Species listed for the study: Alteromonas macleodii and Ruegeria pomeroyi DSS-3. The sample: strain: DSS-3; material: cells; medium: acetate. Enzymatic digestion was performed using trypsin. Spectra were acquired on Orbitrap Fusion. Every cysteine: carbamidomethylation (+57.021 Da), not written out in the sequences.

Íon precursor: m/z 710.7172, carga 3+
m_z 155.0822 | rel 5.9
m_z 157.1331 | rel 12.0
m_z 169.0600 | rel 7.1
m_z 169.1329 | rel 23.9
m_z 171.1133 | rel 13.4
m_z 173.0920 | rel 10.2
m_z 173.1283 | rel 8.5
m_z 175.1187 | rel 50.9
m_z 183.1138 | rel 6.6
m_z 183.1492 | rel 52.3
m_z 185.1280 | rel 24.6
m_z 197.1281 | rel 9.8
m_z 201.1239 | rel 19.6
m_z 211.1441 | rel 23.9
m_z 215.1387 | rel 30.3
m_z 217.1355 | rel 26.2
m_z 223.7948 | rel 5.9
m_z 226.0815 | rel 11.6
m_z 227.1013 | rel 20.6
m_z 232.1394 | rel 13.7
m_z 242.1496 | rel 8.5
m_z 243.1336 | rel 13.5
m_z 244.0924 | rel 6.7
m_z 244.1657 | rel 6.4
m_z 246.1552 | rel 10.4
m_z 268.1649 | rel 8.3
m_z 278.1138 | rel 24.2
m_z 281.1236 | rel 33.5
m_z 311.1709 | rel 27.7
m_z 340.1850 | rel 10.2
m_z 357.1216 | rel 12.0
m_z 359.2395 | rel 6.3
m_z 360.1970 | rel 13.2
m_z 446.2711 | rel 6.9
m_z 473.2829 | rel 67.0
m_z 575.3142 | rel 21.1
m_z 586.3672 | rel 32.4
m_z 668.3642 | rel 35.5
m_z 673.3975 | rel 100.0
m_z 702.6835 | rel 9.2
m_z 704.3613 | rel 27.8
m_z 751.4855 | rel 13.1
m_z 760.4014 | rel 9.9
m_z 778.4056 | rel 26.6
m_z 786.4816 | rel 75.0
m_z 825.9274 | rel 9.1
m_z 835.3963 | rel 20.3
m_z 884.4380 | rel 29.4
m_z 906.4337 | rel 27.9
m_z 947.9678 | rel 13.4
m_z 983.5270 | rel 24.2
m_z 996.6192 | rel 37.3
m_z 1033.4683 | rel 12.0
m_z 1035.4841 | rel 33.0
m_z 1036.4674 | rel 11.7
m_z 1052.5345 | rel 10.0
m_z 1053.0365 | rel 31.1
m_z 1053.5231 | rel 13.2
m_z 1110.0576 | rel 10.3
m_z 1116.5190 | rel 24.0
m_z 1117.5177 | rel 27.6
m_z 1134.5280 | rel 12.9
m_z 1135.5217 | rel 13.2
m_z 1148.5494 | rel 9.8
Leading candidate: AN[-17.0265]GMPELHSLTPILSILQGR
Match probability: 0.70
Assignments:
m_z 155.0822 | rel 5.9 | label ?
m_z 157.1331 | rel 12.0 | label ?
m_z 169.0600 | rel 7.1 | label b2
m_z 169.1329 | rel 23.9 | label ?
m_z 171.1133 | rel 13.4 | label ?
m_z 173.0920 | rel 10.2 | label ?
m_z 173.1283 | rel 8.5 | label ?
m_z 175.1187 | rel 50.9 | label y1
m_z 183.1138 | rel 6.6 | label ?
m_z 183.1492 | rel 52.3 | label ?
m_z 185.1280 | rel 24.6 | label ?
m_z 197.1281 | rel 9.8 | label ?
m_z 201.1239 | rel 19.6 | label ?
m_z 211.1441 | rel 23.9 | label ?
m_z 215.1387 | rel 30.3 | label ?
m_z 217.1355 | rel 26.2 | label ?
m_z 223.7948 | rel 5.9 | label ?
m_z 226.0815 | rel 11.6 | label b3
m_z 227.1013 | rel 20.6 | label ?
m_z 232.1394 | rel 13.7 | label y2
m_z 242.1496 | rel 8.5 | label ?
m_z 243.1336 | rel 13.5 | label ?
m_z 244.0924 | rel 6.7 | label ?
m_z 244.1657 | rel 6.4 | label ?
m_z 246.1552 | rel 10.4 | label ?
m_z 268.1649 | rel 8.3 | label ?
m_z 278.1138 | rel 24.2 | label ?
m_z 281.1236 | rel 33.5 | label ?
m_z 311.1709 | rel 27.7 | label ?
m_z 340.1850 | rel 10.2 | label int(PEL)
m_z 357.1216 | rel 12.0 | label b4
m_z 359.2395 | rel 6.3 | label ?
m_z 360.1970 | rel 13.2 | label y3
m_z 446.2711 | rel 6.9 | label ?
m_z 473.2829 | rel 67.0 | label y4
m_z 575.3142 | rel 21.1 | label ?
m_z 586.3672 | rel 32.4 | label y5
m_z 668.3642 | rel 35.5 | label ?
m_z 673.3975 | rel 100.0 | label y6
m_z 702.6835 | rel 9.2 | label ?
m_z 704.3613 | rel 27.8 | label ?
m_z 751.4855 | rel 13.1 | label ?
m_z 760.4014 | rel 9.9 | label ?
m_z 778.4056 | rel 26.6 | label ?
m_z 786.4816 | rel 75.0 | label y7
m_z 825.9274 | rel 9.1 | label ?
m_z 835.3963 | rel 20.3 | label ?
m_z 884.4380 | rel 29.4 | label ?
m_z 906.4337 | rel 27.9 | label ?
m_z 947.9678 | rel 13.4 | label ?
m_z 983.5270 | rel 24.2 | label ?
m_z 996.6192 | rel 37.3 | label y9
m_z 1033.4683 | rel 12.0 | label b10
m_z 1035.4841 | rel 33.0 | label ?
m_z 1036.4674 | rel 11.7 | label ?
m_z 1052.5345 | rel 10.0 | label ?
m_z 1053.0365 | rel 31.1 | label ?
m_z 1053.5231 | rel 13.2 | label ?
m_z 1110.0576 | rel 10.3 | label ?
m_z 1116.5190 | rel 24.0 | label b11-H2O
m_z 1117.5177 | rel 27.6 | label b11-H2O M+1
m_z 1134.5280 | rel 12.9 | label b11
m_z 1135.5217 | rel 13.2 | label b11 M+1
m_z 1148.5494 | rel 9.8 | label ?